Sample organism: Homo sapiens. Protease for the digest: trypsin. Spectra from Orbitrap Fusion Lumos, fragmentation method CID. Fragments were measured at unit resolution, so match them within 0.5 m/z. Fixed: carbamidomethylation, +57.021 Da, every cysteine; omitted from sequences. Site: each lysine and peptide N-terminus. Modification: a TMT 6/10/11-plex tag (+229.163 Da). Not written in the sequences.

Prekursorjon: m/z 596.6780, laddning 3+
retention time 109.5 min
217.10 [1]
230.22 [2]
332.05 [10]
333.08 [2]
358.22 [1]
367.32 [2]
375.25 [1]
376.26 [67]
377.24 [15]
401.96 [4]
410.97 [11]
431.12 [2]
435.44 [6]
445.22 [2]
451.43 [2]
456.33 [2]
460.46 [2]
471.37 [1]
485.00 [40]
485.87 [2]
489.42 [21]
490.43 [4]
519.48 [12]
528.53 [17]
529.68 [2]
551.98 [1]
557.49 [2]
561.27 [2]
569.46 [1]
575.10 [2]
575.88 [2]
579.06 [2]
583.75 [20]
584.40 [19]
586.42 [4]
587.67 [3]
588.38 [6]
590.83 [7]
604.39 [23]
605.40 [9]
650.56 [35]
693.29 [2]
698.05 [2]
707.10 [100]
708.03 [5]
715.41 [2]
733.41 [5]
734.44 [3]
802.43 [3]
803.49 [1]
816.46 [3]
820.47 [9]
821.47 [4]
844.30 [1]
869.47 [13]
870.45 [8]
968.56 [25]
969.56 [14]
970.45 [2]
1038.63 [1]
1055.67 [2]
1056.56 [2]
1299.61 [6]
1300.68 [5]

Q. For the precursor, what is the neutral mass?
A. Computed: 1787.012 Da. Method: (m/z − 1.00728) × 3.

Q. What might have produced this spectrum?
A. IISYYVSEDLK
ID confidence: 99%

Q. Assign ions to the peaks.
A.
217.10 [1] none
230.22 [2] none
332.05 [10] none
333.08 [2] none
358.22 [1] none
367.32 [2] y4²⁺
375.25 [1] none
376.26 [67] y1
377.24 [15] y1 iso1
401.96 [4] none
410.97 [11] y5²⁺
431.12 [2] none
435.44 [6] b5²⁺
445.22 [2] none
451.43 [2] none
456.33 [2] b2
460.46 [2] y6²⁺
471.37 [1] none
485.00 [40] b6²⁺
485.87 [2] none
489.42 [21] y2
490.43 [4] y2 iso1
519.48 [12] b7-H2O²⁺
528.53 [17] b7²⁺
529.68 [2] none
551.98 [1] none
557.49 [2] none
561.27 [2] none
569.46 [1] none
575.10 [2] none
575.88 [2] none
579.06 [2] none
583.75 [20] b8-H2O²⁺
584.40 [19] none
586.42 [4] y3-H2O
587.67 [3] none
588.38 [6] none
590.83 [7] p-H2O³⁺
604.39 [23] y3
605.40 [9] y3 iso1
650.56 [35] b9²⁺
693.29 [2] none
698.05 [2] b10-H2O²⁺
707.10 [100] b10²⁺
708.03 [5] none
715.41 [2] none
733.41 [5] y4
734.44 [3] y4 iso1
802.43 [3] y5-H2O
803.49 [1] y5-H2O iso1
816.46 [3] none
820.47 [9] y5
821.47 [4] y5 iso1
844.30 [1] none
869.47 [13] b5
870.45 [8] b5 iso1
968.56 [25] b6
969.56 [14] b6 iso1
970.45 [2] none
1038.63 [1] none
1055.67 [2] b7
1056.56 [2] none
1299.61 [6] b9
1300.68 [5] b9 iso1

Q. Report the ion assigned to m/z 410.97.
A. The signal at m/z 410.97 is annotated y5²⁺: the last 5 residues (SEDLK), charge 2+.